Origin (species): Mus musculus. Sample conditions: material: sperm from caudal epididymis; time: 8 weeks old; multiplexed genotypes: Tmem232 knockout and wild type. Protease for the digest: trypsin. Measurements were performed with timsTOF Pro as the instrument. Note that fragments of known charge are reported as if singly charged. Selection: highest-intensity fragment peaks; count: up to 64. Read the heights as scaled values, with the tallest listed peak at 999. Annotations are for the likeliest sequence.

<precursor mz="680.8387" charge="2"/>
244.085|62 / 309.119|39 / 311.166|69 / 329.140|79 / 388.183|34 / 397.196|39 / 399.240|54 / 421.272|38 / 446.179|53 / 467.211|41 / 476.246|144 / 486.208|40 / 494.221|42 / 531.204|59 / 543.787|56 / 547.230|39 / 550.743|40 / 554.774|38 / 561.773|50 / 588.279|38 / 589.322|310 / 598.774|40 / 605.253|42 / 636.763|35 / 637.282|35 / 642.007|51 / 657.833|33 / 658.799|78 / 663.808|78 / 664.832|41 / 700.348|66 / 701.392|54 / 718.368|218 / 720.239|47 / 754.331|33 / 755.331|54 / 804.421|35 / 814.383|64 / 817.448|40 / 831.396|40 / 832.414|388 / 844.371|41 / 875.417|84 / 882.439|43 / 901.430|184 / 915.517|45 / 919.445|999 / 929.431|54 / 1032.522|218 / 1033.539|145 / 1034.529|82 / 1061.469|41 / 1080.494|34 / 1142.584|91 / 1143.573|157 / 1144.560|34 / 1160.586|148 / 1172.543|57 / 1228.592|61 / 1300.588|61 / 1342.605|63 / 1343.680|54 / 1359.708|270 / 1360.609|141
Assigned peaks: b3 (329.140) | y3-NH3 (388.183) | y4 (476.246) | y5 (589.322) | y6-H2O (700.348) | y6 (718.368) | b7-H2O (754.331) | b7-NH3 (755.331) | y7 (832.414) | y8-H2O (901.430) | y8 (919.445) | y9 (1032.522) | y10-H2O (1142.584) | y10-NH3 (1143.573) | y10 (1160.586)
Candidate sequences:
1. AEQLSNELATER, almost certain, 99%
Formula: C55H93N17O23
Monoisotopic mass: 1359.6630 Da
Intensity explained: 53%
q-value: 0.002
Protein: Myosin-11 (Myh11, O08638)
Organism: Mus musculus